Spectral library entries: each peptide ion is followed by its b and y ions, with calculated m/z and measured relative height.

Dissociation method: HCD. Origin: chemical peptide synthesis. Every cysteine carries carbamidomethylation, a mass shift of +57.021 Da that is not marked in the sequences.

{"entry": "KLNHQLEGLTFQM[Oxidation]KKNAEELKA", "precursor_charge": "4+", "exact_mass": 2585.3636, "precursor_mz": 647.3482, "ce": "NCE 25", "mz": [218.150, 242.186, 311.177, 331.234, 367.719, 432.240, 460.751, 493.288, 517.293, 518.605, 556.299, 567.817, 575.306, 589.316, 589.319, 621.347, 641.351, 653.345, 656.015, 660.356, 705.380, 726.879, 744.388, 752.720, 774.399, 777.403, 782.402, 790.414, 820.097, 833.945, 862.456, 863.473, 926.977, 983.519], "ab": [13, 8, 18, 21, 32, 53, 16, 12, 36, 13, 15, 11, 14, 19, 19, 22, 100, 8, 6, 7, 10, 28, 11, 20, 9, 49, 11, 25, 9, 10, 51, 19, 31, 14], "ion": ["y(2)", "b(2)", "b(5)++", "y(3)", "b(6)++", "b(7)++", "b(8)++", "b(4)", "b(9)++", "y(13)+++", "y(14)+++", "b(10)++", "y(15)+++", "y(10)++", "y(5)", "b(5)", "b(11)++", "y(11)++", "y(17)+++", "y(6)", "b(12)++", "y(12)++", "y(19)+++", "b(19)+++", "y(7)", "y(13)++", "y(20)+++", "b(20)+++", "y(21)+++", "y(14)++", "y(15)++", "b(7)", "y(16)++", "y(17)++"]}

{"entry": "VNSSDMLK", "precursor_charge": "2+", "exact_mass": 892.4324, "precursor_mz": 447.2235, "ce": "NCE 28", "mz": [147.113, 214.119, 260.197, 301.151, 391.237, 506.264, 593.296, 680.328, 794.371], "ab": [41, 24, 19, 3, 13, 10, 17, 100, 97], "ion": ["y(1)", "b(2)", "y(2)", "b(3)", "y(3)", "y(4)", "y(5)", "y(6)", "y(7)"]}

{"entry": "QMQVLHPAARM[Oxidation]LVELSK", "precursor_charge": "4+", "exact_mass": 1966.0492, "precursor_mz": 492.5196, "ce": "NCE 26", "mz": [147.113, 234.145, 260.106, 347.229, 388.165, 410.901, 456.587, 476.271, 494.282, 527.304, 531.802, 567.321, 569.991, 575.340, 600.317, 607.655, 613.671, 615.847, 684.377, 737.376, 740.919, 790.453, 810.921], "ab": [9, 4, 6, 4, 1, 22, 21, 4, 19, 38, 2, 4, 14, 2, 1, 1, 8, 100, 14, 1, 7, 3, 1], "ion": ["y(1)", "y(2)", "b(2)", "y(3)", "b(3)", "y(11)+++", "y(12)+++", "y(4)", "y(13)+++", "y(14)+++", "y(9)++", "y(10)++", "y(15)+++", "y(5)", "b(5)", "b(16)+++", "y(16)+++", "y(11)++", "y(12)++", "b(6)", "y(13)++", "y(14)++", "b(14)++"]}

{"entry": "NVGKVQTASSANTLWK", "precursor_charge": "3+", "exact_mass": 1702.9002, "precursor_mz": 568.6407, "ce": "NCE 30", "mz": [147.113, 214.119, 333.192, 446.276, 661.367, 732.404, 745.902, 819.436, 906.468, 977.505, 1078.553], "ab": [77, 56, 45, 11, 36, 54, 91, 71, 100, 29, 28], "ion": ["y(1)", "b(2)", "y(2)", "y(3)", "y(5)", "y(6)", "y(14)++", "y(7)", "y(8)", "y(9)", "y(10)"]}

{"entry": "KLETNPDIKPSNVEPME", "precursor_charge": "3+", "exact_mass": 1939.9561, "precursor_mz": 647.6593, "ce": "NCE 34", "mz": [148.060, 242.186, 279.101, 371.229, 376.154, 472.277, 586.320, 669.357, 683.372, 718.891, 783.412, 798.399, 831.938, 906.938, 911.483, 1039.578], "ab": [98, 10, 42, 8, 100, 6, 11, 18, 3, 9, 22, 15, 4, 8, 20, 6], "ion": ["y(1)", "b(2)", "y(2)", "b(3)", "y(3)", "b(4)", "b(5)", "b(12)++", "b(6)", "b(13)++", "b(14)++", "b(7)", "b(15)++", "y(16)++", "b(8)", "b(9)"]}

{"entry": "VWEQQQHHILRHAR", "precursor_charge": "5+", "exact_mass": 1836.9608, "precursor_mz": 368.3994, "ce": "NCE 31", "mz": [175.119, 192.111, 246.156, 270.162, 286.155, 301.519, 326.704, 347.206, 383.246, 451.775, 475.264, 520.305, 584.334, 648.363, 652.400], "ab": [24, 3, 7, 4, 12, 12, 23, 16, 40, 100, 2, 54, 25, 18, 2], "ion": ["y(1)", "y(3)++", "y(2)", "y(4)++", "b(2)", "y(7)+++", "y(5)++", "y(8)+++", "y(6)++", "y(7)++", "y(11)+++", "y(8)++", "y(9)++", "y(10)++", "y(5)"]}

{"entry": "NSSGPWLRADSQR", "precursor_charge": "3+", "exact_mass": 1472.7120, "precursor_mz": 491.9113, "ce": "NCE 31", "mz": [175.119, 202.082, 289.114, 303.178, 366.691, 390.210, 423.233, 505.237, 516.273, 564.799, 576.274, 593.310, 636.826, 680.342], "ab": [7, 14, 1, 1, 7, 17, 13, 3, 14, 37, 4, 79, 100, 36], "ion": ["y(1)", "b(2)", "b(3)", "y(2)", "y(6)++", "y(3)", "y(7)++", "y(4)", "y(8)++", "y(9)++", "y(5)", "y(10)++", "y(11)++", "y(12)++"]}

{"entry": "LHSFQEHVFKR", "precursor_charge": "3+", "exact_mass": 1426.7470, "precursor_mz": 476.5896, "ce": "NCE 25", "mz": [175.119, 251.150, 275.179, 303.214, 338.182, 343.708, 408.230, 440.209, 450.282, 472.259, 489.743, 545.793, 549.351, 563.277, 589.309, 613.309, 627.325, 657.839, 686.410, 742.352, 815.452, 879.411, 943.511], "ab": [5, 31, 1, 1, 2, 5, 1, 6, 10, 3, 2, 7, 8, 1, 100, 1, 1, 9, 3, 3, 3, 1, 2], "ion": ["y(1)", "b(2)", "y(4)++", "y(2)", "b(3)", "y(5)++", "y(6)++", "b(7)++", "y(3)", "y(7)++", "b(8)++", "y(8)++", "y(4)", "b(9)++", "y(9)++", "b(5)", "b(10)++", "y(10)++", "y(5)", "b(6)", "y(6)", "b(7)", "y(7)"]}

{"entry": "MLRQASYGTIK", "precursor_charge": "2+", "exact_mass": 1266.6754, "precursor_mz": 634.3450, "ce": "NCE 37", "mz": [147.113, 260.197, 401.233, 418.266, 529.292, 600.329, 687.361, 850.424, 867.457, 907.445, 1008.493, 1121.577], "ab": [100, 43, 17, 11, 9, 14, 29, 29, 7, 53, 81, 18], "ion": ["y(1)", "y(2)", "b(3)", "y(4)", "b(4)", "b(5)", "b(6)", "b(7)", "y(8)", "b(8)", "b(9)", "b(10)"]}

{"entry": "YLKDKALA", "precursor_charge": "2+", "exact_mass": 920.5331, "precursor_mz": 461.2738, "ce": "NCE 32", "mz": [203.139, 277.155, 323.200, 360.208, 379.742, 402.271, 416.750, 517.298, 520.277, 645.393, 648.372, 719.409, 758.477], "ab": [20, 18, 14, 9, 17, 9, 15, 19, 9, 100, 7, 22, 21], "ion": ["y(2)", "b(2)", "y(6)++", "b(6)++", "y(7)++", "y(4)", "b(7)++", "y(5)", "b(4)", "y(6)", "b(5)", "b(6)", "y(7)"]}